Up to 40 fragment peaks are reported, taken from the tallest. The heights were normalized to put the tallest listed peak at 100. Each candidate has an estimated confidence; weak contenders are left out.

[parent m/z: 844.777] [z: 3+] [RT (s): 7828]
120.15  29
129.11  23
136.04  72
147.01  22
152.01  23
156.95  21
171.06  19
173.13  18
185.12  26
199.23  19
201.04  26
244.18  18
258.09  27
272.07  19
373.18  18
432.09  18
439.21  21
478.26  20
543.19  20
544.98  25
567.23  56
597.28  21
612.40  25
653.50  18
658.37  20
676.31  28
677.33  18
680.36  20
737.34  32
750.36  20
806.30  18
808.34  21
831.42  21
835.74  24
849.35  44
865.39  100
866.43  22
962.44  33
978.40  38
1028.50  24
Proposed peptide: AVAHVGNTVISGLN[Deamidated]GYIGAGIGAYEK
Certainty: highly likely
Modified residues: deamidation on N14
Molecular formula: C113H178N30O36
Calculated mass: 2531.3020 Da
Matched intensity: 58%
Bond coverage: 13 of 25
Measured neutral mass: 2531.309 Da
Fragment assignments: 129.11 [y1-18], 136.04 [imm(Y)], 147.01 [y1], 171.06 [b2], 258.09 [y2-18], 439.21 [y3], 478.26 [b5], 567.23 [y5], 680.36 [y6], 737.34 [y7], 750.36 [b8], 808.34 [y8], 831.42 [b9-18], 849.35 [b9], 865.39 [y9], 866.43 [y9 M+1], 962.44 [b10], 978.40 [y10], 1028.50 [y21(2+)]

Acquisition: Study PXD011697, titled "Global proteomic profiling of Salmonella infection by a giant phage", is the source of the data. The biological source of the sample is Salmonella phage SPN3US. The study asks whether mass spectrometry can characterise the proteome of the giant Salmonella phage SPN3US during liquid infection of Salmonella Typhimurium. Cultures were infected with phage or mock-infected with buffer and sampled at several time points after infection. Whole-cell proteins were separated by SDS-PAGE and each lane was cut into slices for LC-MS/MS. Experimental condition: material: cells; medium: M9CA medium with glucose. Protease: trypsin. Analysis was carried out on Orbitrap Fusion Lumos. Low-resolution MS/MS; allow 0.5 m/z on fragment masses.